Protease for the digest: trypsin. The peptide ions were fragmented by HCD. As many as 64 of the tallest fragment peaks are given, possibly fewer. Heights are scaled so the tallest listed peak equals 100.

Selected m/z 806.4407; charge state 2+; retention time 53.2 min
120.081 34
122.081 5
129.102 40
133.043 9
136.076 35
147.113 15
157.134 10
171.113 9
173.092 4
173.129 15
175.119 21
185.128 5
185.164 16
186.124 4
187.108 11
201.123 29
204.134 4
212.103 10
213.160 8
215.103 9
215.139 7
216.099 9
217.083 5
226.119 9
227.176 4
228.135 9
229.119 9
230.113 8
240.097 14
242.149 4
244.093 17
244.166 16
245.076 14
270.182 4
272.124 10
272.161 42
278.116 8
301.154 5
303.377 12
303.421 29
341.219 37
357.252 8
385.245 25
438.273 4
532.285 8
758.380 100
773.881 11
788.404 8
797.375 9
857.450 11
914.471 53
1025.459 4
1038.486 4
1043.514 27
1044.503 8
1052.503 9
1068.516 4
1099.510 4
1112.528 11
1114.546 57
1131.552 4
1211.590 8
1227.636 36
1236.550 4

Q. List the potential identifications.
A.
  TVAIIAEGVPEQQTR 0.99

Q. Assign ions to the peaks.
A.
| m/z | ion |
|---|---|
| 157.134 | int AI-28 |
| 171.113 | int VA |
| 173.129 | a2 |
| 175.119 | y1 |
| 185.128 | int AI |
| 201.123 | b2 |
| 212.103 | int QT-18 |
| 227.176 | int II |
| 230.113 | int QT |
| 244.166 | a3 |
| 272.161 | b3 |
| 357.252 | a4 |
| 385.245 | b4 |
| 532.285 | y4 |
| 758.380 | y6 |
| 857.450 | y7 |
| 914.471 | y8 |
| 1043.514 | y9 |
| 1114.546 | y10 |
| 1227.636 | y11 |

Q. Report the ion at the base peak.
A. The ion at m/z 758.380 is y6, corresponding to the last 6 residues (PEQQTR), charge 1+.

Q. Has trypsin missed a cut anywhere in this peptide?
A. There are none.

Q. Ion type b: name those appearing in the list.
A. b2, b3 and b4.

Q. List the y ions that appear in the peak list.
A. y1, y4, y6, y7, y8, y9, y10 and y11.